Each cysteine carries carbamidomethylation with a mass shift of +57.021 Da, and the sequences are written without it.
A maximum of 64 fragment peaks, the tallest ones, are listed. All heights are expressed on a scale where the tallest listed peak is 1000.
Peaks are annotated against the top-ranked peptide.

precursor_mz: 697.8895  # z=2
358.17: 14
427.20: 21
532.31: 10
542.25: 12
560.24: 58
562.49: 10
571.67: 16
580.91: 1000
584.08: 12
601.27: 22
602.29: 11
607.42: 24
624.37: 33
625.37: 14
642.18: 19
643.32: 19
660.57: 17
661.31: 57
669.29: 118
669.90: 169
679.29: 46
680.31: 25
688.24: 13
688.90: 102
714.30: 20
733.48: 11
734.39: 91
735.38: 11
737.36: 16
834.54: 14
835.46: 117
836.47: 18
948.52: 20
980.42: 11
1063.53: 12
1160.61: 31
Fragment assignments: 734.39: y7, 835.46: y8 +T, 1160.61: y11 +PDI, 580.91: y11(2+), 624.37: y12(2+) +S, 560.24: b5, 661.31: b6 +T, 688.90: precursor-H2O(2+), 735.38: y7+i, 836.47: y8+i
Peptide call: FSPDITPIILAAH
How sure: confident
Other contenders: none found
Calculated monoisotopic mass: 1393.7606 Da
Intensity explained: 69%
Bonds covered: 4 of 12
Measured neutral mass: 1393.764 Da
Cleavage: one end was not made by the enzyme

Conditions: Sample details: run type: standard; material: synthetic tryptic peptide pool. Recorded with CID fragmentation (instrument: Orbitrap Fusion ETD). Fragment masses are of low resolution, good to about 0.5 m/z. No biological sample was used; the peptides were synthesised.